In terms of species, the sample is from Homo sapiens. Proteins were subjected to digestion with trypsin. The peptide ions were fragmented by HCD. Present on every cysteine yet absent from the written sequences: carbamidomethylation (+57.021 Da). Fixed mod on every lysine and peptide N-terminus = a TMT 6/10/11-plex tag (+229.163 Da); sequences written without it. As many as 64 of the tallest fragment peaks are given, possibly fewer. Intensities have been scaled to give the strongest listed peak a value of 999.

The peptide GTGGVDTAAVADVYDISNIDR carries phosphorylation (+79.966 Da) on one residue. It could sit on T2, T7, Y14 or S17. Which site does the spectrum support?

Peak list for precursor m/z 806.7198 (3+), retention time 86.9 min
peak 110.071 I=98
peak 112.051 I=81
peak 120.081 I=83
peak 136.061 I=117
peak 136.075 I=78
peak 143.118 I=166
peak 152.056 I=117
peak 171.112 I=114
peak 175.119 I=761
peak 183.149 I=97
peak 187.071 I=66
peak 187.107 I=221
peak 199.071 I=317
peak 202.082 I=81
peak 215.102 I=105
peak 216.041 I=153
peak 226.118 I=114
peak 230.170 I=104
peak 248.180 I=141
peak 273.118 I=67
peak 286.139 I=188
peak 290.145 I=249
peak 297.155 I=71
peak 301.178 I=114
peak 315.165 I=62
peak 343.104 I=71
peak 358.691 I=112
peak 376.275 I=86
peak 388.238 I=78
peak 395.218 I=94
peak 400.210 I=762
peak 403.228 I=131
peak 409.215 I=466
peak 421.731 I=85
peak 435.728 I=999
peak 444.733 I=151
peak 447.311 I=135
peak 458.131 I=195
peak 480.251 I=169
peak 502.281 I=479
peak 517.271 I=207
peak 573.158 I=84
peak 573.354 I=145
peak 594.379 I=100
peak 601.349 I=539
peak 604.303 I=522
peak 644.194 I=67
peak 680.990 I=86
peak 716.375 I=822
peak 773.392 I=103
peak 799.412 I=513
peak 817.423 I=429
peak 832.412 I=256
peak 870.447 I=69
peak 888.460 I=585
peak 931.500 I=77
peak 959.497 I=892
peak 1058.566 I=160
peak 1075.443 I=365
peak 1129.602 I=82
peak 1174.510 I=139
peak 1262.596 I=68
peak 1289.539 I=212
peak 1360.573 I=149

Answer: Y14 (GTGGVDTAAVADVY(ph)DISNIDR). The site that agrees with y5 at 604.303 and y7 at 832.412 is Y14 and not S17. Ion(s) b7 at 817.423, b8 at 888.460 and b9 at 959.497: match for Y14, no match for T7. What is seen for b6 at 716.375, b8 at 888.460 and b9 at 959.497 fits Y14 and does not fit T2.

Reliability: 0.99
Labelled peaks: 959.50 b9; 716.38 b6; 175.12 y1; 888.46 b8; 601.35 b5; 604.30 y5; 799.41 b7-H2O; 502.28 b4; 817.42 b7; 1075.44 y8; 832.41 y7; 290.15 y2; 187.11 internal VD-CO; 1289.54 y10; 517.27 y4; 458.13 internal DVY(ph); 286.14 internal VAD; 143.12 internal AV-CO; 1058.57 b10; 216.04 immonium Y(ph); 1360.57 y11; 573.35 a5; 1174.51 y9; 403.23 y3; 171.11 internal AV; 215.10 internal VD; 230.17 whole tag; 573.16 internal DVY(ph)D; 1129.60 b11; 202.08 internal SN; 136.08 immonium Y; 388.24 b2; 931.50 a9; 297.16 internal ISN-H2O; 343.10 internal VY(ph); 870.45 b8-H2O; 273.12 y2-NH3; 187.07 internal AD; 315.17 internal ISN